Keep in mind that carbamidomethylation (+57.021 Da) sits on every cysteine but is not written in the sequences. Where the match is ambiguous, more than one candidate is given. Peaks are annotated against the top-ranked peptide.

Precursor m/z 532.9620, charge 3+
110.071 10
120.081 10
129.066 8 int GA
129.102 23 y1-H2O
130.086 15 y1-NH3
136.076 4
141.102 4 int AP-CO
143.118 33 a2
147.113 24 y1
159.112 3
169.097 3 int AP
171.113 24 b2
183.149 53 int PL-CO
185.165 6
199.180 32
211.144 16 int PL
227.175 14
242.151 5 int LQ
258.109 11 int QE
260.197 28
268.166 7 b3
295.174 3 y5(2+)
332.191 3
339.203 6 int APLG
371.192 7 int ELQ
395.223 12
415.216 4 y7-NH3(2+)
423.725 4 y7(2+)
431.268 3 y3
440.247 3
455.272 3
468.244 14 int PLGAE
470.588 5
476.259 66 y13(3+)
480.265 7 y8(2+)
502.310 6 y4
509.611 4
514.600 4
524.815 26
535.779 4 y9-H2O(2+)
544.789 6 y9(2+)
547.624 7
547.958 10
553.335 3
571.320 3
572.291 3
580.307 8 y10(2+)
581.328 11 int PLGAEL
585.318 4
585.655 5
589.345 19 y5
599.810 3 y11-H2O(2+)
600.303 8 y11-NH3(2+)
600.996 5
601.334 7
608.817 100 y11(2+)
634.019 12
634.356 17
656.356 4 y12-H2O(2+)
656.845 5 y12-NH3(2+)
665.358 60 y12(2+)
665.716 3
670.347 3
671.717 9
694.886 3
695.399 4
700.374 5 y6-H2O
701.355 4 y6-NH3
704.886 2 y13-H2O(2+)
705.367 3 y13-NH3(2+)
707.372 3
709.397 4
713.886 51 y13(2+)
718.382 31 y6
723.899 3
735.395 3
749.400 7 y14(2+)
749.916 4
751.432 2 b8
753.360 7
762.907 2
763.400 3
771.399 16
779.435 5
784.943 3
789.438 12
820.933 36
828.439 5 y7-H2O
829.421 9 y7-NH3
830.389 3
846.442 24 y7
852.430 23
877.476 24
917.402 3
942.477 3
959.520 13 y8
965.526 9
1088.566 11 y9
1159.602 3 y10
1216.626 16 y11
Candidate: VAPLGAELQESARQK (99%)
Chemical formula: C68H117N21O23 | Calculated mass: 1595.8631 Da | Bond coverage: 13 of 14 | From protein: Apolipoprotein A-I (Apoa1, Q00623) | Organism: Mus musculus | Observed mass: 1595.864 Da | Order not fixed by the main ion series: R13-Q14

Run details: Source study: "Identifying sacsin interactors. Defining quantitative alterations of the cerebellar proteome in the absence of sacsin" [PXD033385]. Species listed for the study: Homo sapiens and Mus musculus. Sample details: strain: C57BL/6; material: cerebellum; genotype: wild type; extract: whole tissue lysate (8 M urea); method: Orbitrap Exploris 480. The peptides result from digestion with trypsin. Fragmented using HCD.